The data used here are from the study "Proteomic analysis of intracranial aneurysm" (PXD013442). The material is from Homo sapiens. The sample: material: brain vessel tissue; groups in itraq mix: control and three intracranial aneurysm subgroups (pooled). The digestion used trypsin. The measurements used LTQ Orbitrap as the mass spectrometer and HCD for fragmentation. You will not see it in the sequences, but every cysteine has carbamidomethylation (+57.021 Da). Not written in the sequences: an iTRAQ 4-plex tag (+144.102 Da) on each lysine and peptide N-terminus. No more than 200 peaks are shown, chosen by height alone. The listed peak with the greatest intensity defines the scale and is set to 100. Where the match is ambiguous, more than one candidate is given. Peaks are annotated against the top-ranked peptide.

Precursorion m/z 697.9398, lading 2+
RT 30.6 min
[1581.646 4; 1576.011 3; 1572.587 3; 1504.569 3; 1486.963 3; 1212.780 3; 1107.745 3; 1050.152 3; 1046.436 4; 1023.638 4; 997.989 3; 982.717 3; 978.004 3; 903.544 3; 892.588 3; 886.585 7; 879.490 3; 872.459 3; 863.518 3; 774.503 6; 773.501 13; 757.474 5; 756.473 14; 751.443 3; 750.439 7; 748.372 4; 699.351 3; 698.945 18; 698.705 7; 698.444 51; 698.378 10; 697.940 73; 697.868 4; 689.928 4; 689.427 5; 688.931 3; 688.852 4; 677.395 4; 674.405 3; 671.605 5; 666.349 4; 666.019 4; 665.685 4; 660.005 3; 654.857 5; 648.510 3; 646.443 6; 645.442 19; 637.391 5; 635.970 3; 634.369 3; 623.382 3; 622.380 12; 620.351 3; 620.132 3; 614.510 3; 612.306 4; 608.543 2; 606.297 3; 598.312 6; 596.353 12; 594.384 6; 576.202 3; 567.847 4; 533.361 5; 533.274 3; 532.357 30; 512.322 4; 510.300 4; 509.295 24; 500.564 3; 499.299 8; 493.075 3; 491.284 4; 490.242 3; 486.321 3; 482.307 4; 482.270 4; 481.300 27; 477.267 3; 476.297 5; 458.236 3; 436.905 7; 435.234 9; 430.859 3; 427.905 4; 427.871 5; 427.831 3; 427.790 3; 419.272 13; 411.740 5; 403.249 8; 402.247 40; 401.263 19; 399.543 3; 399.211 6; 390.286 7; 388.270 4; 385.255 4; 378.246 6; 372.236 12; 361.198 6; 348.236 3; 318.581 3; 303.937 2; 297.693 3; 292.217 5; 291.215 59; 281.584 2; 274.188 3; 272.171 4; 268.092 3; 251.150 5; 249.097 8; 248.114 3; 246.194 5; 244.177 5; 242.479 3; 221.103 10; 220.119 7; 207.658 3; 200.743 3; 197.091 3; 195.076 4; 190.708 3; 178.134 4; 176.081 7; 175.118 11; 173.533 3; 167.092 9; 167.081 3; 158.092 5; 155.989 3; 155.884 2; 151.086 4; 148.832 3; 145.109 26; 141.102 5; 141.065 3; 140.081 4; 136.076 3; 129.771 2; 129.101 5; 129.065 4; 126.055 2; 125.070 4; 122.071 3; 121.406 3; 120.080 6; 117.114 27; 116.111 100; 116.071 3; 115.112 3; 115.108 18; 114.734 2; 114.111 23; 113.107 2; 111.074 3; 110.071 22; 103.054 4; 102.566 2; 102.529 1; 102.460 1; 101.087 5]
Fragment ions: 291.215 [y1 +K]; 419.272 [y2 +Q]; 532.357 [y3 +L]; 645.442 [y4 +L]; 773.501 [y5 +Q]; 886.585 [y6 +I]; 1023.638 [y7 +H]; 512.322 [y7^2]; 244.177 [b1 +V]; 372.236 [b2 +Q]; 509.295 [b3 +H]; 622.380 [b4 +I]; 750.439 [b5 +Q]; 863.518 [b6 +L]; 274.188 [y1-17]; 401.263 [y2-18]; 402.247 [y2-17]; 756.473 [y5-17]; 567.847 [y8-17^2]; 491.284 [b3-18]; 481.300 [a3]; 594.384 [a4]; 688.931 [precursor-18^2]; 689.427 [precursor-17^2]; 697.940 [precursor^2]; 251.150 [int. HI]; 110.071 [Imm-H]; 145.109 [tag ion]; 114.111 [reporter ion]; 115.108 [reporter ion]; 115.112 [reporter ion]; 116.111 [reporter ion]; 117.114 [reporter ion]; 111.074 [Imm-H isotope]; 292.217 [y1 isotope]; 403.249 [y2-17 isotope]; 482.307 [a3 isotope]; 510.300 [b3 isotope]; 533.361 [y3 isotope]; 623.382 [b4 isotope]; 646.443 [y4 isotope]; 689.928 [precursor-17^2 isotope]; 698.444 [precursor^2 isotope]; 698.945 [precursor^2 2nd isotope]; 751.443 [b5 isotope]; 757.474 [y5-17 isotope]; 774.503 [y5 isotope]
Leading candidate: VQHIQLLQK
Certainty: 99%
Competing matches: none
Calculated monoisotopic mass: 1393.8649 Da | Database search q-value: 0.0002 | Residues whose order the peaks leave open: none